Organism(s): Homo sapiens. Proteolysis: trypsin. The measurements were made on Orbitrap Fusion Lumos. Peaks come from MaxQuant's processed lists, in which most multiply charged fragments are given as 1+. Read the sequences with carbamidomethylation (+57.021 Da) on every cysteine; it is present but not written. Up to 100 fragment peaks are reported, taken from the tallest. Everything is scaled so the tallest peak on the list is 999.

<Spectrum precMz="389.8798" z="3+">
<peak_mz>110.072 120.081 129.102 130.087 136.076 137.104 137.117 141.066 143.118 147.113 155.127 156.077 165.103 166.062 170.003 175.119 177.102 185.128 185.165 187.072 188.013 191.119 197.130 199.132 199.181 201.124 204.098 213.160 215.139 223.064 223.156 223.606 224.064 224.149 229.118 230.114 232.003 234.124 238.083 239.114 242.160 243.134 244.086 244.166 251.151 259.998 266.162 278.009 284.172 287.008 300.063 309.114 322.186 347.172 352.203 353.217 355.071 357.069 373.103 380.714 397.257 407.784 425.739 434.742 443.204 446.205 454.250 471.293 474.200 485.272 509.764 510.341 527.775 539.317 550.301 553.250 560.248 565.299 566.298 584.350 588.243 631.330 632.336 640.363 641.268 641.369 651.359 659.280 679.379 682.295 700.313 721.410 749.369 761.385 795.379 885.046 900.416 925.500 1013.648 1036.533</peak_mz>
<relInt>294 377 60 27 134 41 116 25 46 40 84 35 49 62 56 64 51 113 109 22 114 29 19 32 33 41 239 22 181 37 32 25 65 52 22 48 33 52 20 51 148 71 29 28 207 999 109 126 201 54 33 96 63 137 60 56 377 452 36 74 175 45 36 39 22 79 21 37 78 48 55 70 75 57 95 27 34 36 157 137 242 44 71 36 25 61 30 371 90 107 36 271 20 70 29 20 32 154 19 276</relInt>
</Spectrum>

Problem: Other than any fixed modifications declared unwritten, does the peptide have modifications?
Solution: Yes. On the peptide: a heavy SILAC label on K10.

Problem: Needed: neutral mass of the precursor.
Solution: 1166.618 Da, found by subtracting 1.00728 from the m/z and multiplying the difference by 3.

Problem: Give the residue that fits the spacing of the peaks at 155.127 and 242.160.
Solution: Measured gap 87.033 versus residue mass 87.032: a match to serine (S).

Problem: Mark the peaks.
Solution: 120.081 imm F, 110.072 imm H, 1036.533 y9-H2O, 721.410 y6, 215.139 a2, 925.500 y8, 242.160 y2, 584.350 y5, 137.117 y1-H2O, 155.127 y1, 527.775 y9(2+), 243.134 b2, 352.203 y6-H2O(2+), 224.149 y2-H2O, 434.742 y7(2+), 425.739 y7-H2O(2+), 795.379 b7-H2O, 443.204 GFHT internal, 454.250 y8-H2O(2+)

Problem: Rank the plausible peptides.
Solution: LEGFHTQISK(+8)
Confidence: confident, 99%

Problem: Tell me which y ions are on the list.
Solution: y1, y2, y5, y6, y7, y8 and y9.

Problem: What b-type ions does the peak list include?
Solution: b2.